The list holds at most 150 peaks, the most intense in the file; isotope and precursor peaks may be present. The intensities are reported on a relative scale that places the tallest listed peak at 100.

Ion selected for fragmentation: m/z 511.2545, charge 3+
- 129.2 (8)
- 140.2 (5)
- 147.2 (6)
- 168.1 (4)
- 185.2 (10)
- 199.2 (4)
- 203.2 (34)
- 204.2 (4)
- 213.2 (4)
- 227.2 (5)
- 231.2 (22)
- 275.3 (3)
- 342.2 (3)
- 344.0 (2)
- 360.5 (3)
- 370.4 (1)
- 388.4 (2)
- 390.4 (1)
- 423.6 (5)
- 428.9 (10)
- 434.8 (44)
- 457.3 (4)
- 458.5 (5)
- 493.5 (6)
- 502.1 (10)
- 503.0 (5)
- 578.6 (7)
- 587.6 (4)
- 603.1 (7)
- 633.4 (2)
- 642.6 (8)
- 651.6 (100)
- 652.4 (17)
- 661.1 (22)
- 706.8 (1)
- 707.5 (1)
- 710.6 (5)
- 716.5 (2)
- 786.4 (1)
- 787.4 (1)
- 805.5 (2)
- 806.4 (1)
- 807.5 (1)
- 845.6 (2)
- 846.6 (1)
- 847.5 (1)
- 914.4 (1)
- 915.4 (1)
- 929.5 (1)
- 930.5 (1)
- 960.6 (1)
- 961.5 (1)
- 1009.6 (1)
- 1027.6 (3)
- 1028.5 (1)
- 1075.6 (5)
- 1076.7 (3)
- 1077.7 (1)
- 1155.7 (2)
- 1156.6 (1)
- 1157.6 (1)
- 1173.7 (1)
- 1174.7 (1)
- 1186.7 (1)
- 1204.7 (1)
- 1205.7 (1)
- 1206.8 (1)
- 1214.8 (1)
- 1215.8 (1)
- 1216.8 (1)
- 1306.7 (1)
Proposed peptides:
* TEPEDDEAEKLKK (0.99)
Modified residues: none; Elemental formula: C64H106N16O27; Calculated mass: 1530.7413 Da; Precursor error: +0.2 ppm; Intensity explained: 62%; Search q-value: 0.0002; Precursor neutral mass: 1530.742 Da; Order taken from the database: T1-E2, E7-K10
Fragment matches: 147.2 y1, 275.3 y2, 388.4 y3, 423.6 y7^2+, 1075.6 y9, 603.1 y10^2+, 651.6 y11^2+, 434.8 y11^3+, 231.2 b2, 457.3 b4, 129.2 y1-H2O, 642.6 y11-H2O^2+, 428.9 y11-H2O^3+, 213.2 b2-H2O, 203.2 a2, 1076.7 y9 isotope

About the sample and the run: In terms of species, the sample is from Arabidopsis thaliana. Anti-GFP or anti-MYC trap immunoprecipitation from 10-day-old seedlings in modified RIPA buffer; single SDS-PAGE gel slice, in-gel trypsin/LysC digestion; nanoLC C18 100-min gradient on Orbitrap Fusion, HCD MS/MS in ion trap. enzyme=trypsin. Instrument of acquisition: Orbitrap Fusion. The fragment scans are low resolution (about ±0.5 m/z).